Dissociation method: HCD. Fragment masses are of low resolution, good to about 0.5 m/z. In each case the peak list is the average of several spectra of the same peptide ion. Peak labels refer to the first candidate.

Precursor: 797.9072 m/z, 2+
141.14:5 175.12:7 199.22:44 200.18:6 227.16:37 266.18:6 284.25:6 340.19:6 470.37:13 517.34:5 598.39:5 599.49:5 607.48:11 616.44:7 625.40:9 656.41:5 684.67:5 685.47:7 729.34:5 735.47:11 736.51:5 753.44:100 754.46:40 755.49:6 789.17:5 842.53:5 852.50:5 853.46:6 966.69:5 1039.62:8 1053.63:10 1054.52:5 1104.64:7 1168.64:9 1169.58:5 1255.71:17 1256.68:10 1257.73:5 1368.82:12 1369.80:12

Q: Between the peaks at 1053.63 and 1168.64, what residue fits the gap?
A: A gap of 115.01 fits aspartate (D), residue mass 115.03.

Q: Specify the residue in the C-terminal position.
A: K, lysine.

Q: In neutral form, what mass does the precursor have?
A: In daltons, 1593.800, from (m/z − 1.00728) × 2.

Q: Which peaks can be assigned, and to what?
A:
199.22 a(2)+
227.16 b(2)+
266.18 y(2)-H2O+
284.25 y(2)+
470.37 y(4)+
599.49 y(5)+
656.41 y(6)+
735.47 y(7)-H2O+
753.44 y(7)+
754.46 y(7)+ isotope
789.17 precursor-H2O++
842.53 b(8)+
852.50 y(8)+
966.69 y(9)+
1053.63 y(10)+
1054.52 y(10)+ isotope
1168.64 y(11)+
1169.58 y(11)+ isotope
1255.71 y(12)+
1256.68 y(12)+ isotope
1368.82 y(13)+
1369.80 y(13)+ isotope

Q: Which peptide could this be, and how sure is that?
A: IILSDSNVPGEGEHK, 0.99

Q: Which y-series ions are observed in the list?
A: y2, y4, y5, y6, y7, y8, y9, y10, y11, y12 and y13.

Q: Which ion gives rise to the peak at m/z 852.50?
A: Peak m/z 852.50 -> y(8)+: the last 8 residues (VPGEGEHK), charge 1+.